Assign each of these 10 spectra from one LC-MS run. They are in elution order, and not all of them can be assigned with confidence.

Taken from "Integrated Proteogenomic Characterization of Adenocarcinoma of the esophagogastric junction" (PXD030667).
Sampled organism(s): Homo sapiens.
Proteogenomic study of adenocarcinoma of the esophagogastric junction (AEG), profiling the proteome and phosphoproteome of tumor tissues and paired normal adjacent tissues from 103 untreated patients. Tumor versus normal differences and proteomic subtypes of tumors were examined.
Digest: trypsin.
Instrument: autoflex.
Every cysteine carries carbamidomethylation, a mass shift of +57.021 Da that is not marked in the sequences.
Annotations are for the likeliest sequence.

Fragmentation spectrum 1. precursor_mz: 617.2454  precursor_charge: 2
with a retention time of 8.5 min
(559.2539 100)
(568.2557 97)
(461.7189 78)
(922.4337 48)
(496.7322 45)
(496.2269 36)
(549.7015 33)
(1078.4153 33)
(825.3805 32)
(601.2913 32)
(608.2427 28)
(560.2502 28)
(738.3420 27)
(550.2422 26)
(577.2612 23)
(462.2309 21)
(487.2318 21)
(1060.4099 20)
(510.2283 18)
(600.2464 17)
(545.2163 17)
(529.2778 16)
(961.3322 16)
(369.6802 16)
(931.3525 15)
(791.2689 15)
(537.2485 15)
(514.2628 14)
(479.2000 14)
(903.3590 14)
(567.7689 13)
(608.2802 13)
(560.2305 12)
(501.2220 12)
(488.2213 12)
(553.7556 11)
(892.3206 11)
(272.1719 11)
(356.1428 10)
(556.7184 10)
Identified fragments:
ion	m/z
y5	514.2628
y6 +S	601.2913
y7 +H	738.3420
y7 2+	369.6802
y8 +S	825.3805
y9 +P	922.4337
y9 2+	461.7189
y10 2+ +S(+79.97)	545.2163
b8	791.2689
b9 +T	892.3206
b11 +SV	1078.4153
y10-H3PO4 2+	496.2269
b10-H2O	961.3322
b11-H2O	1060.4099
prec-H3PO4 2+	568.2557
prec-H2O 2+	608.2427
y10-H3PO4 2+ isotope	496.7322
Rank 1: GSS(+79.97)PSHSATSVH (confident)

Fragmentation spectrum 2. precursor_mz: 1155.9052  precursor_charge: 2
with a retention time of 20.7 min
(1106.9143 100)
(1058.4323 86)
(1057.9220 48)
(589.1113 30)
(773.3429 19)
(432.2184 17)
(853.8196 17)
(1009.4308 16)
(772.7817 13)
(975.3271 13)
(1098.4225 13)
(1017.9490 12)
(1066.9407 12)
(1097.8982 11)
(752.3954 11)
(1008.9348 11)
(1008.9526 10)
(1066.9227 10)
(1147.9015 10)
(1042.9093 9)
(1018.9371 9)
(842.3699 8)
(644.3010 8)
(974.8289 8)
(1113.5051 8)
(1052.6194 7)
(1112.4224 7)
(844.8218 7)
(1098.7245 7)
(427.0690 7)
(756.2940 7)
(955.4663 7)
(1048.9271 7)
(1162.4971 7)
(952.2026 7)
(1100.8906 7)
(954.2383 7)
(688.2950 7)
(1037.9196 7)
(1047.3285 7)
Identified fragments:
ion	m/z
y3 +EQR	432.2184
y5 +PD	644.3010
y6 +E	773.3429
y7-H3PO4	842.3699
y8-H3PO4	955.4663
prec-H3PO4 2+	1106.9143
Rank 1: RES(+79.97)S(+79.97)VDS(+79.97)RTIS(+79.97)EPDEQR (possible); RES(+79.97)SVDS(+79.97)RT(+79.97)IS(+79.97)EPDEQR (unlikely); RESS(+79.97)VDS(+79.97)RT(+79.97)IS(+79.97)EPDEQR (unlikely); RES(+79.97)S(+79.97)VDSRT(+79.97)IS(+79.97)EPDEQR (unlikely)
Localization is not certain.

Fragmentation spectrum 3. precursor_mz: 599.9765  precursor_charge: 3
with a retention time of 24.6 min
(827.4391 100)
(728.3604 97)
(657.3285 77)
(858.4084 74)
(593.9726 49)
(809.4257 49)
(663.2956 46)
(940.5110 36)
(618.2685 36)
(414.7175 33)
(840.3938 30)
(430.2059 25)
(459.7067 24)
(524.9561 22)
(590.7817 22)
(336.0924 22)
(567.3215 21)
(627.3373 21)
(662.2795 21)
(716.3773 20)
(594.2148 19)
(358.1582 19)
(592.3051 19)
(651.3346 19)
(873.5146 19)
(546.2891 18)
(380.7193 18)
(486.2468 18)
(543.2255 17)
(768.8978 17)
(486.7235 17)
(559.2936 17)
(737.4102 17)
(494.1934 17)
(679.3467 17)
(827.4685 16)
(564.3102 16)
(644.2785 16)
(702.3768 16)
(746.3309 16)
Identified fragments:
ion	m/z
y6	657.3285
y7 +A	728.3604
y8 +V	827.4391
y9 +I	940.5110
b6	662.2795
b8 +PV	858.4084
b9 2+ +I	486.2468
y8-H2O	809.4257
y14-H3PO4 2+	702.3768
b5-H2O	543.2255
b6-H3PO4	564.3102
b6-H2O	644.2785
b8-H2O	840.3938
b8-H3PO4 2+	380.7193
b9-H3PO4	873.5146
prec-H3PO4 3+	567.3215
prec-H2O 3+	593.9726
internal PAS(+79.97)	336.0924
Rank 1: KPAS(+79.97)PTPVIVASHTANK (possible); KPASPT(+79.97)PVIVASHTANK (unlikely)
Localization is not certain.

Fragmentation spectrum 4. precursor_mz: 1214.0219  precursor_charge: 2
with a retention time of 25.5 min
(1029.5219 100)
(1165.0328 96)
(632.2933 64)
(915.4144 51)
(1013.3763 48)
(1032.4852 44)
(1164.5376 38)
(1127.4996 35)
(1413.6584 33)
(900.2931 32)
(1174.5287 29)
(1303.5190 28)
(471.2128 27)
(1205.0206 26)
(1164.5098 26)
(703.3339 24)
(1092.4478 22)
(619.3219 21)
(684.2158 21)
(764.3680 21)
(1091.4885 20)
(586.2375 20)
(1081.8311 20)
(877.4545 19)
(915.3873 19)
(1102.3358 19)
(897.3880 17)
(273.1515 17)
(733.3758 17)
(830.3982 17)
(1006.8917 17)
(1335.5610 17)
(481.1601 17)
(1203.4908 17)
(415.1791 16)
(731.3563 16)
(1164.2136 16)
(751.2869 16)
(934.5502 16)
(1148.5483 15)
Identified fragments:
ion	m/z
y6	632.2933
y7 +A	703.3339
y11	1091.4885
y14 +PPQ	1413.6584
b3 +GSK	273.1515
b6 +S(+79.97)ED	684.2158
b8 +SE	900.2931
b9 +L	1013.3763
b12 +PPQ	1335.5610
b5-H3PO4	471.2128
b6-H3PO4	586.2375
b9-H3PO4	915.4144
prec-H3PO4 2+	1164.5376
prec-NH3 2+	1205.0206
prec-H3PO4 2+ isotope	1165.0328
Rank 1: GSKS(+79.97)EDSELPPQTASEAPSEGSR isolated at M+1 (likely); GS(+79.97)KSEDSELPPQTASEAPSEGSR isolated at M+1 (unlikely)
Localization is not certain.

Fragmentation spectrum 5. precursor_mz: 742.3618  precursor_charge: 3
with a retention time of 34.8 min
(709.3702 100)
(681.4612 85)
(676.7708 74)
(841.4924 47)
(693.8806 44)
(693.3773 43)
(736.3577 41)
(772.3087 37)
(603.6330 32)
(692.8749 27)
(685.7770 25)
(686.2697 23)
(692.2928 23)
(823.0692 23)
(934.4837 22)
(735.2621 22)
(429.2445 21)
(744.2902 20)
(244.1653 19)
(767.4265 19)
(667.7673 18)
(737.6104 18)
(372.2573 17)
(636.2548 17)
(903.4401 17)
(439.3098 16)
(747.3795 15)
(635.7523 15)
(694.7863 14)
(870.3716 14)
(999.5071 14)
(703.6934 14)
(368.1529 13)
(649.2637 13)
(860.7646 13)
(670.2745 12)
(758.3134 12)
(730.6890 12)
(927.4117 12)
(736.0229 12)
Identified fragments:
ion	m/z
y2 +PK	244.1653
y3 +K	372.2573
y6 +PVL	681.4612
y7 +C	841.4924
b10 2+	635.7523
b11 2+ +L	692.2928
b12 2+ +C	772.3087
b14 2+ +PV	870.3716
y17-H3PO4 2+	999.5071
prec-H3PO4 3+	709.3702
prec-H2O 3+	736.0229
prec-NH3 3+	736.3577
b10 2+ isotope	636.2548
Rank 1: KMS(+79.97)LEDKEDNLCPVLKPK isolated at M+1 (probable)

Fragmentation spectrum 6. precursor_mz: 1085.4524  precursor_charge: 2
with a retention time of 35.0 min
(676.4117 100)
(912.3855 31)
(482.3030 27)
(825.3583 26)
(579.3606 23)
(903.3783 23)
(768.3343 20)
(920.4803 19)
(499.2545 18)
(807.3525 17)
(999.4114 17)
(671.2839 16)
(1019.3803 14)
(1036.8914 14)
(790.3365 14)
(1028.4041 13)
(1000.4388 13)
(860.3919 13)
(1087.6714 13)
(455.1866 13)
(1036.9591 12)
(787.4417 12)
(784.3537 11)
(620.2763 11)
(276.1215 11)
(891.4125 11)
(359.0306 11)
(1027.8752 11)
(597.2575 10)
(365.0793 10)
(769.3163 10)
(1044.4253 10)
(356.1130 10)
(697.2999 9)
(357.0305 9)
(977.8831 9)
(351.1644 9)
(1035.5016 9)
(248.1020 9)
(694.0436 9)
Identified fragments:
ion	m/z
y6	671.2839
y7 +P	768.3343
y8 +G	825.3583
y9 +S	912.3855
y10 +S	999.4114
y8-H2O	807.3525
b5-H3PO4	499.2545
Rank 1: TLSQS(+79.97)SESGTLSSGPPGHTME (unlikely); TLSQSSES(+79.97)GTLSSGPPGHTME (unlikely); TLS(+79.97)QSSESGTLSSGPPGHTME (unlikely); TLSQSSESGT(+79.97)LSSGPPGHTME (unlikely)
Localization is not certain.

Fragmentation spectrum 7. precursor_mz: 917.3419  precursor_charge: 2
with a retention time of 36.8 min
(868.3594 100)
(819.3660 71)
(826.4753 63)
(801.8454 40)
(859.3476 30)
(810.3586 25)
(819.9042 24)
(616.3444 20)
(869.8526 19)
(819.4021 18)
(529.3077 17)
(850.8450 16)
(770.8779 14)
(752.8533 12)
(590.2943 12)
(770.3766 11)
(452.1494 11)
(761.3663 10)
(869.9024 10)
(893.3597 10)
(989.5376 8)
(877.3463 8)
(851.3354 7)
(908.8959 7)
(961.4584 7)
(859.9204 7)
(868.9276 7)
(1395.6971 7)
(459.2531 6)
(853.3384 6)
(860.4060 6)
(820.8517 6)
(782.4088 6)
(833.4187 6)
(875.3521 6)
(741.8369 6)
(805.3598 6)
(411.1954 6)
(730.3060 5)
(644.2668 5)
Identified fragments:
ion	m/z
y4	459.2531
y5 +M	590.2943
y8 +EEI	961.4584
b4-H3PO4	452.1494
prec-H3PO4 2+	868.3594
Rank 1: S(+79.97)SS(+79.97)KGS(+79.97)VEEIMSQPK (unlikely); S(+79.97)S(+79.97)SKGS(+79.97)VEEIMSQPK (unlikely); SS(+79.97)S(+79.97)KGS(+79.97)VEEIMSQPK (unlikely)
Localization is not certain.

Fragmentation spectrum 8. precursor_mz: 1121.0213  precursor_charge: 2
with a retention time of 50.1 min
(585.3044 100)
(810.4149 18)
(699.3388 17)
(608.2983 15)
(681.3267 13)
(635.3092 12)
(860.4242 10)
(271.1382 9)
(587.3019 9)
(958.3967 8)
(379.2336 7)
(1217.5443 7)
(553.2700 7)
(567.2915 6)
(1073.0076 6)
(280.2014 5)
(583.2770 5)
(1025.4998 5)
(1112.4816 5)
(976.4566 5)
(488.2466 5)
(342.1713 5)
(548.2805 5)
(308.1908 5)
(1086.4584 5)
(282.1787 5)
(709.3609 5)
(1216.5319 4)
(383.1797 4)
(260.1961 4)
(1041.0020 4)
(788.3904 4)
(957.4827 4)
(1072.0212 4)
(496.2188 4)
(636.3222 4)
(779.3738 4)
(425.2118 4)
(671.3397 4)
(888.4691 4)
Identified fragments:
ion	m/z
y5	488.2466
y6 +P	585.3044
y9 +PGA	810.4149
y13	1216.5319
b4	271.1382
b5 +A	342.1713
b9	699.3388
b13	1025.4998
b8-H2O	553.2700
b9-H2O	681.3267
b10-NH3	779.3738
a9	671.3397
prec-H3PO4 2+	1072.0212
internal PLA	282.1787
internal APPL	379.2336
Rank 1: GAAAAATGQPGTAPAGT(+79.97)PGAPPLAGM (probable)

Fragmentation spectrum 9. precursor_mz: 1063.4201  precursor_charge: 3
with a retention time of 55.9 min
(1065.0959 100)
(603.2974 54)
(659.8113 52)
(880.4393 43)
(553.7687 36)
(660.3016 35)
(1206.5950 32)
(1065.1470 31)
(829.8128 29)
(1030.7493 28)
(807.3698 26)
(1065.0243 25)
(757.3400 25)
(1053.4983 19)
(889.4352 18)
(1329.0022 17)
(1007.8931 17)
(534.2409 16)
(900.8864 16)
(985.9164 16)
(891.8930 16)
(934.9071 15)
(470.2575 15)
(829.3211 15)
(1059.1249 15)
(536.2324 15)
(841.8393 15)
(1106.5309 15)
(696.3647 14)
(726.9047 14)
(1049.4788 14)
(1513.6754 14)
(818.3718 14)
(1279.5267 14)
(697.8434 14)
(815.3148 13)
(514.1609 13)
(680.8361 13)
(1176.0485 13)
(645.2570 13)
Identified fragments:
ion	m/z
y4	470.2575
y6 +PE	696.3647
y8 +PS	880.4393
y10 +PE	1106.5309
y10 2+	553.7687
y12 2+ +PD	659.8113
y15 2+ +DGS(+79.97)	829.3211
b5	534.2409
prec-H3PO4 3+	1030.7493
internal PDPEP	536.2324
Rank 1: GMPTFPWDEDPEEDGS(+79.97)PDPEPSPEPEPK (probable); GMPT(+79.97)FPWDEDPEEDGSPDPEPSPEPEPK (unlikely)
Localization is not certain.

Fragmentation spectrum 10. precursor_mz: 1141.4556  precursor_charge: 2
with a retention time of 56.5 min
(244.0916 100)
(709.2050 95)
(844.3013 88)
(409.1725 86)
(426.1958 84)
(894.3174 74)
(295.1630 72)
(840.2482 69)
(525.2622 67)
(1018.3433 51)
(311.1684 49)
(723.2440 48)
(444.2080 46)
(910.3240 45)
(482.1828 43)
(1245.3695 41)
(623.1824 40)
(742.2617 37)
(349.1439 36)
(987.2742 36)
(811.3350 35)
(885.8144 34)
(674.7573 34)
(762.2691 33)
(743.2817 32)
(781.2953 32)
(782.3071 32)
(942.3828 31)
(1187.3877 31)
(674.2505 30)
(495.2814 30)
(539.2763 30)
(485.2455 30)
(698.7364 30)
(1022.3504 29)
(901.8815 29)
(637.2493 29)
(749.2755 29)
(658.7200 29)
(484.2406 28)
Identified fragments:
ion	m/z
y2 +LY	295.1630
y4 +VT	495.2814
b5	484.2406
b10	1187.3877
b7-H2O	762.2691
b8-H3PO4	811.3350
b9-H3PO4	942.3828
b9-H2O	1022.3504
Rank 1: SLPGES(+79.97)EEMM(+15.99)EEVDQVTLY (probable)